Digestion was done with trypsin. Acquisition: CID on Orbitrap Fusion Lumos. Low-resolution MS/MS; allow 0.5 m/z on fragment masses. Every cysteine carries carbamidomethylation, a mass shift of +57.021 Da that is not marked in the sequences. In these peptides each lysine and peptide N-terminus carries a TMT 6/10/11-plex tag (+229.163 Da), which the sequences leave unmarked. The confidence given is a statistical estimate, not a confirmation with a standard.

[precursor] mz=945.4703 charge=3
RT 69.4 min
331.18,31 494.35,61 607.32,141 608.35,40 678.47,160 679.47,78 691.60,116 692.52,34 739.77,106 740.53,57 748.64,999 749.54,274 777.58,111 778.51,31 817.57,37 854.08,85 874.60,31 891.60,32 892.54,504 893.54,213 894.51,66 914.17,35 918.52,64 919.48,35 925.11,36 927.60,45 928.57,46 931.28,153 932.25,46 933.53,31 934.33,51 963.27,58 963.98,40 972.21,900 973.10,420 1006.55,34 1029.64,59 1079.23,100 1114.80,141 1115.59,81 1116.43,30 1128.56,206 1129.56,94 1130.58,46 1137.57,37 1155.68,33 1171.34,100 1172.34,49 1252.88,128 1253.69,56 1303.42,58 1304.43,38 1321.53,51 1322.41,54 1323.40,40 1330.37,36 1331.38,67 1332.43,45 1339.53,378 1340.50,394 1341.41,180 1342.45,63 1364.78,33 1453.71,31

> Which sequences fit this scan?
TYLAVDGGMSDNPRPITYQSTYR
ID confidence: 99%

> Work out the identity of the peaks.
y12^2 at 748.64 | y17^2 at 972.21 | b6 at 892.54 | b11 isotope at 1340.50 | b11 at 1339.53 | b6 isotope at 893.54 | y9 at 1128.56 | b4 at 678.47 | b3 at 607.32 | y20^2 at 1114.80 | y22^2 at 1252.88 | y11^2 at 691.60 | b5 at 777.58 | y12-H2O^2 or y12-NH3^2 at 739.77 | y19^2 at 1079.23 | y21^2 at 1171.34 | y9 isotope at 1129.56 | b14^2 at 854.08 | b4 isotope at 679.47 | y7 at 918.52 | b2 at 494.35 | y18^2 at 1029.64 | b3 isotope at 608.35 | y6 at 817.57 | b9 at 1137.57 | y7 isotope at 919.48 | b8 at 1006.55 | b5 isotope at 778.51 | b12 at 1453.71 | b6-H2O at 874.60 | b1 at 331.18

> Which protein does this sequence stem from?
Diaminopimelate decarboxylase (lysA, Q31RM5), residues 343 to 365.